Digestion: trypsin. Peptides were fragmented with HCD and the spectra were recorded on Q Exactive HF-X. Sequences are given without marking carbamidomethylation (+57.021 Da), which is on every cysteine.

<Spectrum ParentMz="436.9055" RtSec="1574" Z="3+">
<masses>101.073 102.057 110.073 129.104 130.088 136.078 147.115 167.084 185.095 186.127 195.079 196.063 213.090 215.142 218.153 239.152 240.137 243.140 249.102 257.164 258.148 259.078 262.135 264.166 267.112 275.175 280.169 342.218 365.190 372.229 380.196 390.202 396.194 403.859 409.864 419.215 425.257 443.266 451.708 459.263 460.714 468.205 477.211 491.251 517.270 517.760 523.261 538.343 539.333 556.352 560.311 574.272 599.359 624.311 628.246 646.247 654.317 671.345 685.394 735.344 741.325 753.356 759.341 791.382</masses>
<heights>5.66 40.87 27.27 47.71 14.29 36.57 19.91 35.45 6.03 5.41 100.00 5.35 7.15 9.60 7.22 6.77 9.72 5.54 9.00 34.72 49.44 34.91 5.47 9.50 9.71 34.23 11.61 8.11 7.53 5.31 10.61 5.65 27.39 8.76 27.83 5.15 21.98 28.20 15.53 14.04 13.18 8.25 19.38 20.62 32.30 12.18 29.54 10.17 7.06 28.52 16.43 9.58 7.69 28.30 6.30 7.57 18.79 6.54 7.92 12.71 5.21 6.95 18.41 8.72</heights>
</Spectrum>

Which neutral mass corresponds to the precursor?
Subtract 1.00728 from the m/z and multiply the result by 3: 1307.695 Da.

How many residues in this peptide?
The peptide has 12 residues.

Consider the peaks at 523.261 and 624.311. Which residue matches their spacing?
The observed gap, 101.050, agrees with the residue mass of threonine (T), 101.048.

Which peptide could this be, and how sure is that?
KNVTIETSAM(ox)AK (secure)

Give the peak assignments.
ion	m/z
immonium E	102.06
y1-H2O	129.10
y1-NH3	130.09
y1	147.12
y2	218.15
y5 2+	262.14
b3	342.22
y3	365.19
y4-CH4SO	372.23
b4-H2O	425.26
b4	443.27
y5-CH4SO	459.26
y5	523.26
b5-H2O	538.34
b5	556.35
y6-CH4SO	560.31
y6	624.31
b6	685.39
y7-H2O	735.34
y7	753.36
Probable second peptide in the scan: EM(ox)IEHYTDQK/3 at m/z 437.20, with y2 275.18, y3 390.20, y4 491.25, y5 654.32, y6 791.38